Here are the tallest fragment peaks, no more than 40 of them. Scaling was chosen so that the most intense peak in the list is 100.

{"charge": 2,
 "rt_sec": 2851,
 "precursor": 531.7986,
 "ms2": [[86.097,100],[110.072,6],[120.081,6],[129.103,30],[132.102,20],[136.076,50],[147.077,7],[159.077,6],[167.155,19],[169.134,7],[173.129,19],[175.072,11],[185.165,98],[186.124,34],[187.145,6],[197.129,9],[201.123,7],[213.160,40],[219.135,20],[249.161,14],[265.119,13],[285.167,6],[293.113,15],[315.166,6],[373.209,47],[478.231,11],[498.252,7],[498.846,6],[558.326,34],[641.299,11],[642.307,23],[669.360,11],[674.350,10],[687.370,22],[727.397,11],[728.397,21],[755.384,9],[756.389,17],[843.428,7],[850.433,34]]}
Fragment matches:
ion	m/z
y4	373.209
y6 +GK	558.326
y7 +E	687.370
y8 +Y	850.433
b2 +VL	213.160
y2-H2O	159.077
y7-H2O	669.360
a2	185.165
internal-PV-CO	169.134
internal-GK	186.124
internal-PV	197.129
internal-YE-CO	265.119
internal-YE	293.113
internal-EGK	315.166
internal-YEGK	478.231
immonium L/I	86.097
immonium Y	136.076
Peptide: VLYEGKPVGT (90%)
Modifications: none; Theoretical neutral mass: 1061.5757 Da; Error: +6.5 ppm; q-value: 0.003; Source protein: Acyl-CoA synthetase short-chain family member 3, mitochondrial (ACSS3, Q9H6R3); Organism: Homo sapiens

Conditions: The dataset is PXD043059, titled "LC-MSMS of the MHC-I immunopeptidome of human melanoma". The specimen is from Homo sapiens. Sample conditions: extract: MHC class I immunoprecipitated peptides. No protease step here; the peptides were measured undigested. The mass spectrometer used for acquisition was orbitrap.